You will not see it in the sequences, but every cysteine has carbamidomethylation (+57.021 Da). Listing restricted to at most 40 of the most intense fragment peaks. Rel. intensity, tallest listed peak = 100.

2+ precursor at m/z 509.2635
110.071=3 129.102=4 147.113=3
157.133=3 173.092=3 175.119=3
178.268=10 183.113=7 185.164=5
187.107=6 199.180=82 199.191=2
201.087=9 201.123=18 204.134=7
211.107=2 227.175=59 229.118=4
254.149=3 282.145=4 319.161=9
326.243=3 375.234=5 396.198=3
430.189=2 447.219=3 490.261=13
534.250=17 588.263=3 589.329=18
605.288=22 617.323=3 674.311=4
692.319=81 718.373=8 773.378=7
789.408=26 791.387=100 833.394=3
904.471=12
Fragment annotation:
mz,ion
175.12,y1 +R
375.23,y3 +TV
490.26,y4 +D
589.33,y5 +V
718.37,y6 +E
789.41,y7 +A
229.12,b2 +EV
211.11,b2-H2O
282.15,b3-H2O
201.12,a2
Possible identities:
* EVAEVDTVR	firm, 99%
Mods: none
Elemental formula: C42H72N12O17
Intensity explained: 18%
Backbone bonds with an ion: 6 of 8
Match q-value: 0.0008
Source protein: Plectin (PLEC, A0A8I5N612)
Protein positions: 3128-3136
Neutral mass: 1016.512 Da

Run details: Baboons were injected in the striatum with small or large alpha-synuclein proteopathic seeds purified from Parkinson's disease brains to study prion-like spreading in primates. Proteomics of the putamen (local) and entorhinal cortex (distant) was performed to assess temporal and spatial responses to seed injection. Sample conditions: organism: Papio (baboon). Proteolysis: trypsin. Instrument used: Orbitrap Fusion Lumos. Fragmentation used: HCD.